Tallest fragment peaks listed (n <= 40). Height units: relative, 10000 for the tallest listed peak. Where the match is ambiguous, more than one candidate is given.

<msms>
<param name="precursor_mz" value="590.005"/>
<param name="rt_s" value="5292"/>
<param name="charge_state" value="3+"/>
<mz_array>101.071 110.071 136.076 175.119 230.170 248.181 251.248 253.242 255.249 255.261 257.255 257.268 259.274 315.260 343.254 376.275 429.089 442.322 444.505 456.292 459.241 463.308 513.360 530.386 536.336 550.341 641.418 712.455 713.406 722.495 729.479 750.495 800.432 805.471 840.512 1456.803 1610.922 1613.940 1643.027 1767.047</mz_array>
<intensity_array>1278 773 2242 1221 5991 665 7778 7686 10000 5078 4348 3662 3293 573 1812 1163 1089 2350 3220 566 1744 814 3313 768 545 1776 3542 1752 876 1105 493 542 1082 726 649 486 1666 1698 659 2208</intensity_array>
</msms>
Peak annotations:
mz,ion
230.170,whole tag
641.418,b4
513.360,b3
442.322,b2
136.076,immonium Y
343.254,b1
550.341,y3
712.455,b5
101.071,immonium Q
376.275,y1
800.432,y5
713.406,y4
463.308,y2
840.512,b6
315.260,a1
Peptide: (+229.16)-LVAQAQQSYSSK(+229.16)
Probability: 99%
Modified residues: a TMT 6/10/11-plex tag on the N-terminus and a TMT 6/10/11-plex tag on K12; Chemical formula: C72[13C]8H132N18[15N]2O24; Bonds covered: 11 of 11; Protein match: DnaJ homolog subfamily C member 3 (A0A3Q2DER9); Protein positions: 117-128; Precursor neutral mass: 1766.993 Da

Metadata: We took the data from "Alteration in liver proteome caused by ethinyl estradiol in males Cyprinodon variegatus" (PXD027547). The sample was obtained from Cyprinodon variegatus. Recorded for this sample: run type: fraction series; material: liver; sex: male; TMT mix: 5 ethinyl estradiol 100 ng/L pools and 5 solvent control (DMSO) pools; time: 7 days exposure. Enzyme: trypsin. The measurements were made on LTQ Orbitrap Elite.